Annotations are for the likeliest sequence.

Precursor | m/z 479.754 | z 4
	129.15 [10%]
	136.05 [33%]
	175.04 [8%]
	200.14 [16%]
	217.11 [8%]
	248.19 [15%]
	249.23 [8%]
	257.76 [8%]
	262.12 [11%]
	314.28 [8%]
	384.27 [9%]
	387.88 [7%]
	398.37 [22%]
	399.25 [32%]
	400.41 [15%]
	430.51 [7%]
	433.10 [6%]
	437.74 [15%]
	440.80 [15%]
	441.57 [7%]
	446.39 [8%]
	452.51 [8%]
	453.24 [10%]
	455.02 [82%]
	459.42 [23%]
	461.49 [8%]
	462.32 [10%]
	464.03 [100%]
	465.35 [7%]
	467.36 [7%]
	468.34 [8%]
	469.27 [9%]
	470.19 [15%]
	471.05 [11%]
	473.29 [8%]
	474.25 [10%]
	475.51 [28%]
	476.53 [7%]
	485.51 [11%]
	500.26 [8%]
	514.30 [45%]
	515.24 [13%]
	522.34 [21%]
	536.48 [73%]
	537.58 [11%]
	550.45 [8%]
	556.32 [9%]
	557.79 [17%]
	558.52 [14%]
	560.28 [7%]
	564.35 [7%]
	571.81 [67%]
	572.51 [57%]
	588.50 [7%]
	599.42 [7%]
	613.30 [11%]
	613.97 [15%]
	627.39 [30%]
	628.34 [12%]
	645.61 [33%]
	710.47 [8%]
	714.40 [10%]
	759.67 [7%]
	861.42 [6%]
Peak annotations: 129.15 [a1]; 136.05 [imm(Y)]; 175.04 [y1]; 200.14 [y3(2+)]; 257.76 [y4(2+)]; 262.12 [y2]; 314.28 [y5(2+)]; 387.88 [y6(2+)]; 398.37 [b7(2+)]; 399.25 [y3]; 455.02 [b8(2+)]; 475.51 [precursor-H2O(4+)]; 514.30 [y4]; 515.24 [y4 isotope]; 536.48 [b9(2+)]; 571.81 [b10(2+)]; 599.42 [b5]; 627.39 [y5]; 628.34 [y5 isotope]; 645.61 [b11(2+)]; 759.67 [b13(2+)]
Assignment: RGRQTPVLYAM(+15.99)LDHSR
Confidence in the match: 0.99
Formula: C81H134N28O24S
Calculated monoisotopic mass: 1914.9846 Da
Matched intensity: 49%
From protein: Myelin protein P0 (Mpz, P27573)
Position in protein: 212-227

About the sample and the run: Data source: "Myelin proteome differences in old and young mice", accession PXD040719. Sample from Mus musculus. Experimental condition: strain: C57BL/6J; material: sciatic nerve myelin fraction (pooled nerves); extract: myelin isolated by sucrose gradient ultracentrifugation. Proteins were digested with trypsin. Acquired on Orbitrap Fusion Lumos with HCD. Expect fragment mass errors of up to 0.5 m/z.